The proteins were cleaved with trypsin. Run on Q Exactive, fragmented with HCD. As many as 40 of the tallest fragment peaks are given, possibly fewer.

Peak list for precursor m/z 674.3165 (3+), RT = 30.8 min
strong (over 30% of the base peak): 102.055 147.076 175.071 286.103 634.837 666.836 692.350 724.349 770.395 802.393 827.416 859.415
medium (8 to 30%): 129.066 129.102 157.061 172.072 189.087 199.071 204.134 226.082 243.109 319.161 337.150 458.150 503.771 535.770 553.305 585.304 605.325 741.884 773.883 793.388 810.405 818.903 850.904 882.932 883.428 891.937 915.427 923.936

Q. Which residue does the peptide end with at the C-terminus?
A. Arginine (R)

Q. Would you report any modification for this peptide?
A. Yes, the following: oxidation on M11.

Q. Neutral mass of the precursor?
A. Evaluating 3 × (m/z − 1.00728) gives 2019.928 Da.

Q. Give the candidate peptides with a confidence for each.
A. SSENGVDYVIM(ox)GMPHRGR [90%]; alternatively SSENGVDYVIMGM(ox)PHRGR [10%]
Same sequence; the site is what is uncertain.

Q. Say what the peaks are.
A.
y(9)^2: 535.770
y(10)^2: 585.304
y(11)^2: 666.836
y(12)^2: 724.349
y(13)^2: 773.883
y(14)^2: 802.393
y(15)^2: 859.415
y(16)^2: 923.936
b(2): 175.071
y(5)-NH3: 605.325
y(7)-NH3: 793.388
y(9)-CH4SO^2: 503.771
y(10)-CH4SO^2: 553.305
y(11)-CH4SO^2: 634.837
y(12)-CH4SO^2: 692.350
y(13)-CH4SO^2: 741.884
y(14)-CH4SO^2: 770.395
y(15)-CH4SO^2: 827.416
y(15)-NH3^2: 850.904
y(16)-CH4SO^2: 891.937
y(16)-NH3^2: 915.427
b(2)-H2O: 157.061
b(3)-H2O: 286.103
b(5)-NH3: 458.150
a(2): 147.076
int NG: 172.072
imm(E): 102.055

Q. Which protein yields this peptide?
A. 2-oxoglutarate dehydrogenase complex component E1 (OGDH, Q02218), residues 297 to 314.